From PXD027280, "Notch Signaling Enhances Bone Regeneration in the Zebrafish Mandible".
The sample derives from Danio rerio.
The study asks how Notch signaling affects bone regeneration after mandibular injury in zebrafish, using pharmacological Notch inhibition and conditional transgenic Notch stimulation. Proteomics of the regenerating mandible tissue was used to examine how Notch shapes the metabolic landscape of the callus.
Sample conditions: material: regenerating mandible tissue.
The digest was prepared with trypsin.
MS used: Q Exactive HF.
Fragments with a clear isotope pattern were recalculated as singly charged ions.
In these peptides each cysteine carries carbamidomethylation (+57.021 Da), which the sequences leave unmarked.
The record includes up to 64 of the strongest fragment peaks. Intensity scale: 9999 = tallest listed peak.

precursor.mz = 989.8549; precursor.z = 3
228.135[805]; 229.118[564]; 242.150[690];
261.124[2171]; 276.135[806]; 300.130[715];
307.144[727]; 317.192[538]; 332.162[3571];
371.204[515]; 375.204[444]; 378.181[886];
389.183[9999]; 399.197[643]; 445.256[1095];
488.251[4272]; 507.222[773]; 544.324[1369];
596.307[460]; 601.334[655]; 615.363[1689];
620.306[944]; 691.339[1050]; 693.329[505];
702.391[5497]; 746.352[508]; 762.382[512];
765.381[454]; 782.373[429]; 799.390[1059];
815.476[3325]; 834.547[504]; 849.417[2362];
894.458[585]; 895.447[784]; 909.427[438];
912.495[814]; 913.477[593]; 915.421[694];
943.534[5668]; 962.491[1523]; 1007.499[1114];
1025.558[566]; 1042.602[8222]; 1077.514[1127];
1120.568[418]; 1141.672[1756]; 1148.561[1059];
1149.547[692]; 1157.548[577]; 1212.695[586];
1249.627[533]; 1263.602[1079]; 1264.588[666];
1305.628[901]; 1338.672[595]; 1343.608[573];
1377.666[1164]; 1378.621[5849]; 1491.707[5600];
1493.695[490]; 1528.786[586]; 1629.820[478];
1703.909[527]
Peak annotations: {"317.192": "y3 +AAR", "445.256": "y4 +Q", "544.324": "y5 +V", "615.363": "y6 +A", "702.391": "y7 +S", "815.476": "y8 +L", "943.534": "y9 +Q", "1042.602": "y10 +V", "1141.672": "y11 +V", "1212.695": "y12 +A", "1528.786": "y15 +SDN", "300.130": "b3 +GQN", "399.197": "b4 +V", "799.390": "b8", "912.495": "b9 +I", "1025.558": "b10 +L", "596.307": "b6-NH3", "782.373": "b8-NH3", "894.458": "b9-H2O", "895.447": "b9-NH3", "371.204": "a4"}
ID: GQNVTLDAILQNATSDNAVVQLSAVQAAR [99%]
Modified residues: none
Elemental formula: C124H211N39O45
Matched intensity: 38%
Protein match: Importin subunit alpha (kpna3, Q8JFT7)
Residues: 68-96
Organism: Danio rerio
Order not shown by the fragments: G1-N3, T5-A8, Q11-T14, S15-N17, A27-R29